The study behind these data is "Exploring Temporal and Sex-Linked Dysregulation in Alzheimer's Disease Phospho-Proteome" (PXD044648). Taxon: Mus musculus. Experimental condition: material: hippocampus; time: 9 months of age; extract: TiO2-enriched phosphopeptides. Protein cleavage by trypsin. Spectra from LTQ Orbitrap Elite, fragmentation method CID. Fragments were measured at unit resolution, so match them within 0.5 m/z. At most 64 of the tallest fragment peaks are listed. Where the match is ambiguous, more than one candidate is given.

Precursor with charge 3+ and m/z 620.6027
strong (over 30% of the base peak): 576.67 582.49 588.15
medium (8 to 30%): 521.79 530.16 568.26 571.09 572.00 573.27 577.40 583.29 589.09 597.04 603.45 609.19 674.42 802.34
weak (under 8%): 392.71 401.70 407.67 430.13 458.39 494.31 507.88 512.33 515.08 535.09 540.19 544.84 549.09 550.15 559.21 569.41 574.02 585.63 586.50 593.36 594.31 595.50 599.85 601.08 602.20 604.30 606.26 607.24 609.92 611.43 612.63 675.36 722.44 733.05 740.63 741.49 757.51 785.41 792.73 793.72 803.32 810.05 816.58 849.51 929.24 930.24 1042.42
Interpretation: YADGT[Phospho]IDVEEVTENPK
Confidence in the match: 25%
Alternative assignments: YADGTIDVEEVT[Phospho]ENPK - 5%
The fragments leave the site open.
Observed mass: 1858.786 Da
Fragment ions, taking the likeliest candidate: 603.45 -> b6-H3PO4